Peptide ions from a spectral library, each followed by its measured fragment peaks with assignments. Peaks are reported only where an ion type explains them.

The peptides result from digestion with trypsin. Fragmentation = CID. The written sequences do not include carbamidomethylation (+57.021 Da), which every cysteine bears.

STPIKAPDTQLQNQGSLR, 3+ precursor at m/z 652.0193
70.065 177 immonium P
74.060 73 immonium T
84.043 121 immonium Q-NH3
86.096 382 immonium L/I
101.070 96 immonium Q
161.092 791 a2
175.118 70 y1
189.088 999 b2
286.141 148 b3
337.682 100 y6++
339.239 148 int PIK
401.712 253 y7++
432.257 328 y4
458.252 165 y8++
520.277 173 b10++
560.315 140 y5
567.802 123 b11-H2O++
576.818 79 b11++
589.323 711 y16+++
622.356 74 int PIKAPD
640.852 121 b12++
670.342 82 y12-NH3++
674.357 421 y6
683.340 72 int PDTQLQ
785.386 126 y7-NH3
802.417 634 y7
874.478 110 y16-H2O++
883.480 636 y16++
915.501 263 y8
1039.539 102 b10
1144.603 99 y10
How sure: 99%

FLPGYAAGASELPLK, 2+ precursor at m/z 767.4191
70.065 98 immonium P
86.096 34 immonium L/I
120.080 45 immonium F
136.075 38 immonium Y
147.113 23 y1
155.081 34 int PG
183.148 18 int LP-CO
211.145 15 int LP
233.165 122 a2
261.160 92 b2
318.145 49 int PGY
357.249 104 y3
389.181 67 int PGYA
415.233 18 b4
460.221 45 int PGYAA
470.335 16 y4
517.236 10 int PGYAAG
578.295 24 b5
637.344 999 y13++
649.335 14 b6
686.407 16 y6
693.881 13 y14++
694.385 21 y14++ isotope
720.369 20 b7
757.450 13 y7
814.465 64 y8
885.505 41 y9
917.437 22 b10-H2O
956.536 46 y10
1119.598 14 y11
1176.620 13 y12
1273.677 71 y13
How sure: 99%

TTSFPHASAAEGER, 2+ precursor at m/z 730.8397
60.045 638 immonium S
70.063 307 immonium P
110.070 669 immonium H
185.094 240 b2-H2O
203.102 57 b2
235.119 122 int PH
272.126 293 b3-H2O
361.184 354 y3
393.189 109 int PHAS
464.213 673 y9++
719.331 201 y7
722.339 395 precursor-NH3++
742.345 178 b7
790.366 331 y8
829.377 217 b8
1024.478 999 y10
1258.585 349 y12
How sure: 99%